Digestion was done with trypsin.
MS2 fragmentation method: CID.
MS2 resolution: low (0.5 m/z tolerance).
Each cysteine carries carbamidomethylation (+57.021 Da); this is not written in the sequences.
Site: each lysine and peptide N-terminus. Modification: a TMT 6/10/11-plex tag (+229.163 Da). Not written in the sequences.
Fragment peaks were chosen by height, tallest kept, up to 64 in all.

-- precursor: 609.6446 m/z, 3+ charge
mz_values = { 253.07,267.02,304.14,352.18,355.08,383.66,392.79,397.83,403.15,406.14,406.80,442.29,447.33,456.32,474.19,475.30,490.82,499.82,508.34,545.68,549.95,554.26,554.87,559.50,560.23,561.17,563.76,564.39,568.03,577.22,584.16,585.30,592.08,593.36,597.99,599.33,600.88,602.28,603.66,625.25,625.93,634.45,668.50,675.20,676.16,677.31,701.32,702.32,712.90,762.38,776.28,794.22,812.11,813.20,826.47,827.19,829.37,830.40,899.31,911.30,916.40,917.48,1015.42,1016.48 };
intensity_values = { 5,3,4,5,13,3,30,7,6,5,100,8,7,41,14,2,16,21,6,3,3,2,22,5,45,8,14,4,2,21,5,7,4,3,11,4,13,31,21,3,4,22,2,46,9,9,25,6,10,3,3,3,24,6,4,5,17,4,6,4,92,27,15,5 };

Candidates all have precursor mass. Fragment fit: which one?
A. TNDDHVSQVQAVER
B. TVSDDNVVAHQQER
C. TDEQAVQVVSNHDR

(A)

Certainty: very strong, 99%
Fragment ions: 304.14 y2, 403.15 y3, 474.19 y4, 602.28 y5, 701.32 y6, 829.37 y7, 916.40 y8, 1015.42 y9, 508.34 y9++, 577.22 y10++, 634.45 y11++, 560.23 b3, 675.20 b4, 406.80 b5++, 911.30 b6, 456.32 b6++, 563.76 b8++, 712.90 b11++, 762.38 b12++, 490.82 b7-H2O++, 554.87 b8-H2O++, 499.82 b7++ or y13+++, 603.66 prec-H2O+++, 475.30 y4 iso1, 561.17 b3 iso1, 676.16 b4 iso1, 702.32 y6 iso1, 830.40 y7 iso1, 917.48 y8 iso1, 1016.48 y9 iso1